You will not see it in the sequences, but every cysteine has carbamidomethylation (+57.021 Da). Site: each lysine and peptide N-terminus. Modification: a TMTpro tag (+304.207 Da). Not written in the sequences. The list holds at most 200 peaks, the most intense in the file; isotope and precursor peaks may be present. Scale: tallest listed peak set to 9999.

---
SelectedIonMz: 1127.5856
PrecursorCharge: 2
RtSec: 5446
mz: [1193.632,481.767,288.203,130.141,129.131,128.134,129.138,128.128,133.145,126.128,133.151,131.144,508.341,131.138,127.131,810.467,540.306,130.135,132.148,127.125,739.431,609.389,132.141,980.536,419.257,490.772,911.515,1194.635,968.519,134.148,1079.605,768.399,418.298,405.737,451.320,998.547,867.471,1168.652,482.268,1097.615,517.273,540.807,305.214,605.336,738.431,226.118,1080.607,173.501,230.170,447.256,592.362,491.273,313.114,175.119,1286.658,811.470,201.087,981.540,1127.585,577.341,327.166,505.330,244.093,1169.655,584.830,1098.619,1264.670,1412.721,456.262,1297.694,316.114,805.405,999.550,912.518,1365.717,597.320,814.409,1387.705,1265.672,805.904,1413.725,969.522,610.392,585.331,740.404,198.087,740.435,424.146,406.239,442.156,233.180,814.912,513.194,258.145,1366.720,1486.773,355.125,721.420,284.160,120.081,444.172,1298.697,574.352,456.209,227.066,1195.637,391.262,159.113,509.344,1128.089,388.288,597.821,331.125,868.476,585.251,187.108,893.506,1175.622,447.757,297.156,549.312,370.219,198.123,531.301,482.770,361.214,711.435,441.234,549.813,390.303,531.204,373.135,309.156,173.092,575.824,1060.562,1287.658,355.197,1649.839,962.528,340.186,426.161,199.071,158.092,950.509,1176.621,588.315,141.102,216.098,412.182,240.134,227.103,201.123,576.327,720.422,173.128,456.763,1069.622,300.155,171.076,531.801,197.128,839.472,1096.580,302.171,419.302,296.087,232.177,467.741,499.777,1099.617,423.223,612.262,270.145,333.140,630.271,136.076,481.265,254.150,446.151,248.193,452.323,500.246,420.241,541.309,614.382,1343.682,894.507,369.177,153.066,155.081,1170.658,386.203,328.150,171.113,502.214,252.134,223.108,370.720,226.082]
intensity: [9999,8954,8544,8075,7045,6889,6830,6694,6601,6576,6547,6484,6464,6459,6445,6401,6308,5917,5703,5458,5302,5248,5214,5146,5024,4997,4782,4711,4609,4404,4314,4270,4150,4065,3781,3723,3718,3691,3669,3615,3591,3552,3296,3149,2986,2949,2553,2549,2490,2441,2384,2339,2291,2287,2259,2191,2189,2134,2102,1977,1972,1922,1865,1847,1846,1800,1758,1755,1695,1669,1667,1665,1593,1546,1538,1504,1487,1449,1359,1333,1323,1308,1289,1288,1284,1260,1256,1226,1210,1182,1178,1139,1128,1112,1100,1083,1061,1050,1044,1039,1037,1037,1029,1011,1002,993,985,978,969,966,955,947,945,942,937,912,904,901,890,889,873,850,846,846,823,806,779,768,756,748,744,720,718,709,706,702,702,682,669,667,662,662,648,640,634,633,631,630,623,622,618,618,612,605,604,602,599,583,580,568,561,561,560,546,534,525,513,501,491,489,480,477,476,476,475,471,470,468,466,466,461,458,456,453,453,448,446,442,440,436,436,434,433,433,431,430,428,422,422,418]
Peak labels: 175.12 y1 +R, 288.20 y2 +L, 517.27 y4 +ND, 1060.56 y9, 1286.66 y11 +PE, 1387.71 y12 +T, 1486.77 y13 +V, 1649.84 y14 +Y, 419.26 b1 +N, 605.34 b2 +W, 768.40 b3 +Y, 867.47 b4 +V, 968.52 b5 +T, 158.09 y1-NH3, 386.20 y3-NH3, 500.25 y4-NH3, 588.32 b2-NH3, 950.51 b5-H2O, 391.26 a1, 577.34 a2, 740.40 a3, 839.47 a4, 1127.59 precursor^2+, 313.11 int TDN-H2O, 328.15 int TPE, 331.13 int TDN, 340.19 int PEI, 441.23 int TPEI, 446.15 int TDND, 136.08 Y immonium, 305.21 intact tag, 126.13 reporter, 127.13 reporter, 127.13 reporter, 128.13 reporter, 128.13 reporter, 129.13 reporter, 129.14 reporter, 130.14 reporter, 130.14 reporter, 131.14 reporter, 131.14 reporter, 132.14 reporter, 132.15 reporter, 133.15 reporter, 133.15 reporter, 134.15 reporter, 868.48 b4 iso1, 969.52 b5 iso1, 1128.09 precursor^2+ iso1, 1287.66 y11 iso1
Best candidate: NWYVTPEITITDNDLR
Confidence: very high, 99%
Also possible: nothing close
PTMs: only the fixed ones; Elemental formula: C95[13C]7H157N23[15N]2O32; Mass error: -1.6 ppm; Matched intensity: 41%; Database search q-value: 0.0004; Measured neutral mass: 2253.157 Da; Stretches of unproven order: P6-E7, I8-D12, N13-D14

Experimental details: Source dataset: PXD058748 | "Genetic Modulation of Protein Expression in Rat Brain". Sample: Rattus norvegicus. The sample: material: whole brain. Proteins were subjected to digestion with trypsin. Instrument: Orbitrap Fusion; fragmentation: HCD.